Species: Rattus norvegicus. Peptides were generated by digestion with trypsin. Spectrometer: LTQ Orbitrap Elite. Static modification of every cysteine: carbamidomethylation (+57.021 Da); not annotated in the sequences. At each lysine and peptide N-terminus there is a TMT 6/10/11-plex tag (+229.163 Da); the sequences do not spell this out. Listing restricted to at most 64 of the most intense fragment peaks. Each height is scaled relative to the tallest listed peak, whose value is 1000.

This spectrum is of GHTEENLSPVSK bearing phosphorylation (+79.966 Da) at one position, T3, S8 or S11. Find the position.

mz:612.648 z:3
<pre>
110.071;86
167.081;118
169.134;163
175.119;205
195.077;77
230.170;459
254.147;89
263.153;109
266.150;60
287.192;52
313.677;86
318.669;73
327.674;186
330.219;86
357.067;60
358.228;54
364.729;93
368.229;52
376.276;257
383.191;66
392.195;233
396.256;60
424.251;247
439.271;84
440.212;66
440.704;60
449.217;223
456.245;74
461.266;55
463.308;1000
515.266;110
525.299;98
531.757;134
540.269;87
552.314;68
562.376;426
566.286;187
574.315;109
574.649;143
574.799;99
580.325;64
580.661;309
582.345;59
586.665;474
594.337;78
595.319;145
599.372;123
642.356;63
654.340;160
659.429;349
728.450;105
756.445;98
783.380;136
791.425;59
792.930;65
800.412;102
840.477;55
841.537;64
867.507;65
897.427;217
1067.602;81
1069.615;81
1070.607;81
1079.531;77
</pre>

Fits S8, not S11: y2 at 463.308, y3 at 562.376 and y4 at 659.429. Putting the modification on S8 matches b5 2+ at 392.195, b6 2+ at 449.217 and b6 at 897.427; putting it on T3 does not. S8 bears the modification, and the peptide is GHTEENLS(ph)PVSK.

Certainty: 0.99
Fragment assignments:
imm. H 110.07
cleaved tag 230.17
b3-H2O 2+ 254.15
b3 2+ 263.15
b1 287.19
b4-H2O 2+ 318.67
b4 2+ 327.67
y4 2+ 330.22
y5-H3PO4 2+ 364.73
y1 376.28
b5-H2O 2+ 383.19
b5 2+ 392.20
a2 396.26
b2 424.25
b6-H2O 2+ 440.21
b6-NH3 2+ 440.70
b6 2+ 449.22
y2 463.31
b3 525.30
b8-H3PO4 2+ 540.27
y3 562.38
b4 654.34
y4 659.43
y5-H3PO4 728.45
b5 783.38
y6-H3PO4 841.54
b6 897.43
b8-H3PO4 1079.53